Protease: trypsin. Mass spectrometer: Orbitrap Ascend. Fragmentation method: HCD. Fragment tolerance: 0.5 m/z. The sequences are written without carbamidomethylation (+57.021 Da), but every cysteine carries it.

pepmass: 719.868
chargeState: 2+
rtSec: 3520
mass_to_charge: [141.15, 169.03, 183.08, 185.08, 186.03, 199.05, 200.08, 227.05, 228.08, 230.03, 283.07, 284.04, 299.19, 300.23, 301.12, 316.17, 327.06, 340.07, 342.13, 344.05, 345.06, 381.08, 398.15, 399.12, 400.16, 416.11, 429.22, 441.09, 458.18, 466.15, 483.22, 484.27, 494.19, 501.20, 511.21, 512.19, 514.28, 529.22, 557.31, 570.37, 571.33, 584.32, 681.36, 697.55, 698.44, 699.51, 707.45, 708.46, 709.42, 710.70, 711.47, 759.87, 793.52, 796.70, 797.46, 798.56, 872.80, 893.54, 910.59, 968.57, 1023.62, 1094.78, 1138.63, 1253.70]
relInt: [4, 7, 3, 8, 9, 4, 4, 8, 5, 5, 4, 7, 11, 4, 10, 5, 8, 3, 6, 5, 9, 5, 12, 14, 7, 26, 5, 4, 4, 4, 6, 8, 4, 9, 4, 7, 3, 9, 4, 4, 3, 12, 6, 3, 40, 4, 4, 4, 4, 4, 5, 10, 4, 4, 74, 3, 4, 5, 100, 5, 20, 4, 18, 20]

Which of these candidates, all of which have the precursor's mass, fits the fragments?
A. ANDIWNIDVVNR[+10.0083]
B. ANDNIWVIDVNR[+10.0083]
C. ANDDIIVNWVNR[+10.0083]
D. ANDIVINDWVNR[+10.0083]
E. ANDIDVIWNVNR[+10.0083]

Candidate C, ANDDIIVNWVNR[+10.0083]. Matched fragment ions of the b and y series: 7 for A, 7 for B, 16 for C, 9 for D and 11 for E.

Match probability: 99%
Interpreted peaks:
185.08	y1
299.19	y2
584.32	y4
698.44	y5
797.46	y6
910.59	y7
1023.62	y8
1138.63	y9
1253.70	y10
186.03	b2
301.12	b3
416.11	b4
529.22	b5
681.36	y5-NH3
893.54	y7-NH3
169.03	b2-NH3
283.07	b3-H2O
284.04	b3-NH3
399.12	b4-NH3
511.21	b5-H2O
512.19	b5-NH3
501.20	a5
398.15	b4-H2O or y3
699.51	y5 iso1
798.56	y6 iso1